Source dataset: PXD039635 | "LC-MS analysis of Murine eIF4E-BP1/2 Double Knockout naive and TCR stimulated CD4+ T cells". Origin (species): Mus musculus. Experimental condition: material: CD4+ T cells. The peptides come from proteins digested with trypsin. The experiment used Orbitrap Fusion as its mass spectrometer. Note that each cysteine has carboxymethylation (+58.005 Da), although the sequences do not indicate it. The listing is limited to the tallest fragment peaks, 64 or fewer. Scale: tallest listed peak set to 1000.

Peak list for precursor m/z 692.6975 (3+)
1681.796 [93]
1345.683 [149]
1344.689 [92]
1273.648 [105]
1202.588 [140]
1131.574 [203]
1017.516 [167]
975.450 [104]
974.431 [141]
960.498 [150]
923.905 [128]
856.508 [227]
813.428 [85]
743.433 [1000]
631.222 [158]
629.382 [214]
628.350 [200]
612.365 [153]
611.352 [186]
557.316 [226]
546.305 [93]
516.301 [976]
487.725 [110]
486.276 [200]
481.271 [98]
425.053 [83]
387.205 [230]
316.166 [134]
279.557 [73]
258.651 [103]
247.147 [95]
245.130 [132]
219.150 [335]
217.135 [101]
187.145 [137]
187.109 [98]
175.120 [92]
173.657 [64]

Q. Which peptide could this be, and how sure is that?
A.
#1 FVPFAAVAAANCINIPLMR 99%

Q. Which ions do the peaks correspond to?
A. 175.120 (y1), 516.301 (y4), 258.651 (y4++), 629.382 (y5), 743.433 (y6), 856.508 (y7), 1017.516 (y8), 1131.574 (y9), 1202.588 (y10), 1273.648 (y11), 1344.689 (y12), 247.147 (b2), 612.365 (y5-NH3), 219.150 (a2), 217.135 (int PF-CO), 245.130 (int PF), 316.166 (int PFA), 387.205 (int PFAA), 486.276 (int PFAAV), 1345.683 (y12 isotope)

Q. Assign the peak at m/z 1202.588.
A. m/z 1202.588 represents y10, namely the last 10 residues (ANCINIPLMR), charge 1+.